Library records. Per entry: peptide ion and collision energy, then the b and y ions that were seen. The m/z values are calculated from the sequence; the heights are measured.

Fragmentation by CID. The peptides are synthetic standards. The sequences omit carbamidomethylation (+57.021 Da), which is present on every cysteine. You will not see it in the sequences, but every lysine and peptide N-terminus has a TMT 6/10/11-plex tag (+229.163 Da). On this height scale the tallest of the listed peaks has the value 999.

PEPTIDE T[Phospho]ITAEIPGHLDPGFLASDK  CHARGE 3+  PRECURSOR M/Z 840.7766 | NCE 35
376.276	210	y1+
411.184	40	b1+
491.303	40	y2+
524.268	20	b2+
532.303	90	y8++
578.335	130	y3+
589.816	40	y9++
615.310	240	b9++
625.316	20	b3+
646.358	10	y10++
649.372	210	y4+
671.852	160	b10++
696.353	40	b4+
714.888	50	y11++
729.366	549	b11++
743.399	50	y12++
762.456	190	y5+
777.892	210	b12++
791.925	619	y13++
806.403	70	b13++
825.396	220	b5+
848.467	120	y14++
879.937	80	b14++
909.524	70	y6+
912.988	10	y15++
936.479	110	b15++
938.480	490	b6+
948.507	50	y16++
966.546	80	y7+
971.997	40	b16++
999.031	30	y17++
1015.513	20	b17++
1035.532	10	b7+
1055.573	100	y18++
1063.599	999	y8+
1073.027	60	b18++
1092.554	70	b8+
1178.625	250	y9+
1229.613	20	b9+
1291.710	80	y10+
1342.697	20	b10+
1457.724	40	b11+
1582.843	10	y13+

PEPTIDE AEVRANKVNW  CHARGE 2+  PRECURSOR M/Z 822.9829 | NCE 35
301.207	30	b1+
430.250	70	b2+
529.318	30	b3+
558.827	10	y7++
608.362	280	y8++
614.382	210	b7++
663.917	170	b8++
672.883	80	y9++
685.419	60	b4+
720.938	999	b9++
756.457	30	b5+
775.466	40	y4+
870.500	30	b6+
889.509	30	y5+
960.546	80	y6+
1116.648	20	y7+
1215.716	70	y8+
1326.826	20	b8+
1344.759	20	y9+

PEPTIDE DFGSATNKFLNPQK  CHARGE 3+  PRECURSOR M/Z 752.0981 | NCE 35
301.197	10	y3++
345.197	100	b1+
376.276	140	y1+
492.266	40	b2+
504.334	40	y2+
549.287	20	b3+
601.387	509	y3+
636.319	40	b4+
640.356	220	b8++
666.924	60	y7++
707.356	40	b5+
713.890	340	b9++
715.430	330	y4+
723.945	60	y8++
770.432	300	b10++
774.469	50	y9++
808.404	20	b6+
809.988	30	y10++
827.454	999	b11++
828.514	390	y5+
853.504	40	y11++
875.980	20	b12++
882.014	110	y12++
922.447	40	b7+
940.009	70	b13++
955.549	220	y13++
975.582	70	y6+
1539.857	10	b10+
1653.900	20	b11+

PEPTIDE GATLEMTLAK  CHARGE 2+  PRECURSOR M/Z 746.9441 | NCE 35
287.192	130	b1+
358.229	260	b2+
376.276	539	y1+
447.313	619	y2+
459.276	390	b3+
560.397	380	y3+
572.361	390	b4+
661.445	589	y4+
701.403	999	b5+
792.485	839	y5+
832.444	470	b6+
921.528	649	y6+
933.491	430	b7+
1034.612	360	y7+
1046.575	350	b8+
1117.612	480	b9+
1135.659	400	y8+
1206.697	70	y9+

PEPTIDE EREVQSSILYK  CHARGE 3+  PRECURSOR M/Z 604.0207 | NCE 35
258.161	20	b2++
270.173	10	y2++
322.682	60	b3++
359.213	50	b1+
372.216	30	b4++
376.276	340	y1+
383.257	10	y4++
436.245	90	b5++
479.761	100	b6++
515.314	30	b2+
523.277	679	b7++
539.339	999	y2+
579.819	739	b8++
636.361	699	b9++
652.423	689	y3+
717.893	190	b10++
726.425	160	y10++
743.425	20	b4+
765.507	140	y4+
852.539	80	y5+
871.484	40	b5+
939.571	60	y6+
958.516	20	b6+
1045.548	90	b7+
1067.630	10	y7+
1158.632	80	b8+
1166.698	20	y8+
1271.716	40	b9+